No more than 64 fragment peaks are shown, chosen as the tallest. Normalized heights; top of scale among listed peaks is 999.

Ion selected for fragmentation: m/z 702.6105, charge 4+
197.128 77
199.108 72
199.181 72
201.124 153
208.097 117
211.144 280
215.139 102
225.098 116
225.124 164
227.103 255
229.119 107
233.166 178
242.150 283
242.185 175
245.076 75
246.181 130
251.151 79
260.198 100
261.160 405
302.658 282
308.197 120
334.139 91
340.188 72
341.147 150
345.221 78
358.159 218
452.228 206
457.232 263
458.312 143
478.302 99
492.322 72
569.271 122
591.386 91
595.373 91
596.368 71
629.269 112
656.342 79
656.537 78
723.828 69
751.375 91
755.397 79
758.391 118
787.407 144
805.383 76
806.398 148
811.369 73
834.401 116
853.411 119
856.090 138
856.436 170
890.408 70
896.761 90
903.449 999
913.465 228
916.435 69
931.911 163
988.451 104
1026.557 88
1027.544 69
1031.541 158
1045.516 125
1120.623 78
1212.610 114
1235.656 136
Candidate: LQPEIHSEDVVTSHDGSTNGLIAFIK (confidence 0.90)
Molecular formula: C123H195N33O42 | Calculated mass: 2806.4137 Da | Matched intensity: 17% | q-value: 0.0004 | Source protein: Glucose-6-phosphate isomerase (PGI, A7LKP5) | Organism: Echinococcus multilocularis | Order not shown by the fragments: L1-Q2, P3-H6, S7-H14, G16-S17, T18-L21, A23-F24, I25-K26
Peak annotations:
- 260.20: y2 +IK
- 478.30: y4 +AF
- 591.39: y5 +I
- 1120.62: y11
- 1235.66: y12 +D
- 1045.52: y20++
- 856.09: y24+++
- 242.15: b2 +LQ
- 916.44: b17++
- 242.19: y2-H2O
- 225.12: b2-NH3
- 787.41: b7-H2O

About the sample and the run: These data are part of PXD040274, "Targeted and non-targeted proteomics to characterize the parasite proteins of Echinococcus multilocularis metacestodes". Sample species: Echinococcus multilocularis. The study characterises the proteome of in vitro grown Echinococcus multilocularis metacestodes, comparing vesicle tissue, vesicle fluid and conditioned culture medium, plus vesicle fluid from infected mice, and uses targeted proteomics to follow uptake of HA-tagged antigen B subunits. Experimental condition: material: metacestode vesicle tissue; method: nanoLC C18, Q Exactive, data-dependent label-free. The proteins underwent trypsin digestion. The experiment used HCD for fragmentation.